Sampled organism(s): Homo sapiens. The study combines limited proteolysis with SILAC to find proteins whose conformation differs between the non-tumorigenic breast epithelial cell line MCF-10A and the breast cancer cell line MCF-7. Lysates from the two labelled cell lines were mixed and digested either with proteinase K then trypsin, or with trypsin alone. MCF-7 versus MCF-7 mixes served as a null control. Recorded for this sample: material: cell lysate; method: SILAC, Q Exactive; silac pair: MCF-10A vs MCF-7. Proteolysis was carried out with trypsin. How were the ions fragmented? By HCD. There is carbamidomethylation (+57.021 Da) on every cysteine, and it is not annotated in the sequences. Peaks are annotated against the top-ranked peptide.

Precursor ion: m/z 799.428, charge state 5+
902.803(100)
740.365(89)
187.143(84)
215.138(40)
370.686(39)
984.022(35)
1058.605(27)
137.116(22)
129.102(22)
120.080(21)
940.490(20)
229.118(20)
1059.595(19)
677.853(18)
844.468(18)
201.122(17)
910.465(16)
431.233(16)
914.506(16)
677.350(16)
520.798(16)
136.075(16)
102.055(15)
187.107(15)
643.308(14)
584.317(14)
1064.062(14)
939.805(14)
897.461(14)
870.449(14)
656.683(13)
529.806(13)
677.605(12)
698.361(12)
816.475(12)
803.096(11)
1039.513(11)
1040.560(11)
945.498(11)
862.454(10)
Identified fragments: 102.055 -> immonium E, 187.143 -> a2, 201.122 -> int(EV-CO), 215.138 -> b2, 229.118 -> int(EV), 370.686 -> y6²⁺, 431.233 -> y3, 520.798 -> b10-H2O²⁺, 529.806 -> b10²⁺, 643.308 -> y5, 740.365 -> y6, 803.096 -> y21³⁺, 816.475 -> b8, 870.449 -> y23³⁺, 902.803 -> y24³⁺, 910.465 -> y8, 1039.513 -> y9, 1058.605 -> b10
Call: TLTGKTITLEVEPSDTIENVKAKIQDKEGIPPDQQR via the M+1 peak (0.85)
Modified residues: none; Intensity explained: 60%; Order taken from the database: T1-L2, T3-T8, L9-E10, V11-E12, S14-D15, T16-K27, G29-I30, P32-D33, Q34-R36